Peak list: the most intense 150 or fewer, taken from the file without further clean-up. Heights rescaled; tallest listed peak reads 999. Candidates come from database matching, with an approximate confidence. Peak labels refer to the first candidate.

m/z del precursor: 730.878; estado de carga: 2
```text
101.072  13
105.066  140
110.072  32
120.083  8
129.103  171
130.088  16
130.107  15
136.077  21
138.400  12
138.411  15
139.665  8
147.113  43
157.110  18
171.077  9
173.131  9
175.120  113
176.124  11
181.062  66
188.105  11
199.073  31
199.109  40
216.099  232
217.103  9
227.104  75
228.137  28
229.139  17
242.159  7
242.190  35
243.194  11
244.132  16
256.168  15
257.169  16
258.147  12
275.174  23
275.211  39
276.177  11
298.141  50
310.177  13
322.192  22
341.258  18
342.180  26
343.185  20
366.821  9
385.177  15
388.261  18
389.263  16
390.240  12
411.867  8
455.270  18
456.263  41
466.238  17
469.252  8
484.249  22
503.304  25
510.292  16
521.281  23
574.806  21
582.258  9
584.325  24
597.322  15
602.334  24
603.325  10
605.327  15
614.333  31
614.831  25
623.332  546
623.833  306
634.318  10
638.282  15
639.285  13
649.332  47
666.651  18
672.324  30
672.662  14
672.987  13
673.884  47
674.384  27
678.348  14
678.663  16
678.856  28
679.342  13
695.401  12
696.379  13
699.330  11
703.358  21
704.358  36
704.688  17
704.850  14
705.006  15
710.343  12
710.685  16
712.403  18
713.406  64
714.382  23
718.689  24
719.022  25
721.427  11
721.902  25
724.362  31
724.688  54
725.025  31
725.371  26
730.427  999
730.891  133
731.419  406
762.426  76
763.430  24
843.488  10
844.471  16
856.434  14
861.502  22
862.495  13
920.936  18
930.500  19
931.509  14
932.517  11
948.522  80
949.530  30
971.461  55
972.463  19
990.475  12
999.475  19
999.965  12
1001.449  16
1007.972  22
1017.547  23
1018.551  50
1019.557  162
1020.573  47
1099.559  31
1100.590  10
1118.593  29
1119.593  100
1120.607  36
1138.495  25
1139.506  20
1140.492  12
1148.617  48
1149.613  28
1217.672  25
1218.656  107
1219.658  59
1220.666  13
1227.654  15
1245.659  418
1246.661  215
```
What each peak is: 147.113 [y1 +K]; 275.211 [y2 +K]; 390.240 [y3 +D]; 521.281 [y4 +M]; 649.332 [y5 +Q]; 762.426 [y6 +L]; 861.502 [y7 +V]; 948.522 [y8 +S]; 1019.557 [y9 +A]; 510.292 [y9^2+]; 1148.617 [y10 +E]; 574.806 [y10^2+]; 1245.659 [y11 +P]; 623.332 [y11^2+]; 216.099 [b2 +SQ]; 699.330 [b7]; 129.103 [y1-18]; 130.088 [y1-17]; 843.488 [y7-18]; 844.471 [y7-17]; 930.500 [y8-18]; 1227.654 [y11-18]; 614.333 [y11-18^2+]; 678.348 [y12-18^2+]; 678.856 [y12-17^2+]; 199.073 [b2-17]; 582.258 [b6-18]; 188.105 [a2]; 199.109 [internal PE-28]; 227.104 [internal PE]; 244.132 [internal DK]; 258.147 [internal ASV]; 298.141 [internal PEA]; 385.177 [internal PEAS]; 101.072 [Imm-Q]; 130.107 [y1-18 13C]; 217.103 [b2 13C]; 614.831 [y11-18^2+ 13C]; 623.833 [y11^2+ 13C]; 763.430 [y6 13C]; 931.509 [y8-18 13C]; 932.517 [y8-18 13C2]; 949.530 [y8 13C]; 1149.613 [y10 13C]; 1246.661 [y11 13C]
Possible peptides: {"SQPEASVLQMDKK": "99%"}
Modifications: none | Formula: C61H105N17O22S | Calculated monoisotopic mass: 1459.7341 Da | Intensity explained: 43% | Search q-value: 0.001 | From protein: Sulfite reductase (NADPH) (DEACI_1836, A0A8S0VWS6) | Taxon: Acididesulfobacillus acetoxydans | Observed mass: 1459.741 Da | Peptide ends: one end was not made by the enzyme

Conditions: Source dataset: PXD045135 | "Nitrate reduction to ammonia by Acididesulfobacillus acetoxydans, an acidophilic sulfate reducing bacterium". Organism of origin: Acididesulfobacillus acetoxydans. Conditions of this sample: strain: DSM 29876; material: cells; medium: anoxic basal medium with glycerol and yeast extract; time: mid-exponential phase; treatment: nitrate as electron acceptor (20 mM nitrate). The digesting enzyme was trypsin. Acquired on Orbitrap Exploris 480 with HCD.